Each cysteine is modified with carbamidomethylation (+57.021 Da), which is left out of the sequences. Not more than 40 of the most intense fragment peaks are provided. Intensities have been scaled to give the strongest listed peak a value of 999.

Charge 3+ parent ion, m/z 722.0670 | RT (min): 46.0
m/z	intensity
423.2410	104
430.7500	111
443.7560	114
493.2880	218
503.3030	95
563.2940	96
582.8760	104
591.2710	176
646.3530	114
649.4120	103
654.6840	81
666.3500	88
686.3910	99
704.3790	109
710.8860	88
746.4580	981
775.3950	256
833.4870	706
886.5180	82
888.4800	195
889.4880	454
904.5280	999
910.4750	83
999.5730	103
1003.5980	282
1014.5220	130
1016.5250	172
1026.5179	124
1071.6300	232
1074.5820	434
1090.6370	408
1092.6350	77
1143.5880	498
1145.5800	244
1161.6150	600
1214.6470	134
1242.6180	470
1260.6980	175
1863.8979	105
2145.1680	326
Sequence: AIKDAFELWSVASPLIFTR
Probability correct: 0.99
Runners-up: none
PTMs: none | Molecular formula: C103H158N24O27 | Error: +2.9 ppm | Matched intensity: 63% | Backbone bonds with an ion: 10 of 18 | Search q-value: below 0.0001 | Protein: Neutrophil collagenase (MMP8, P22894) | Residues the ladder does not order: A1-F6, F17-R19
Assignments: y3+ (423.2410) | y8-H2O++ (443.7560) | y9-H2O++ (493.2880) | b6+ (646.3530) | y5+ (649.4120) | b12++ (666.3500) | y12-H2O++ (686.3910) | y6+ (746.4580) | b7+ (775.3950) | y7+ (833.4870) | y8-H2O+ (886.5180) | b8+ (888.4800) | y8+ (904.5280) | y9+ (1003.5980) | b9+ (1074.5820) | y10+ (1090.6370) | b10-H2O+ (1143.5880) | b10+ (1161.6150)

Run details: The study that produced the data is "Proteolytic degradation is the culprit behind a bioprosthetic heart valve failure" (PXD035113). The material is from Homo sapiens. Proteolysis was carried out with trypsin. For these measurements the instrument was maXis.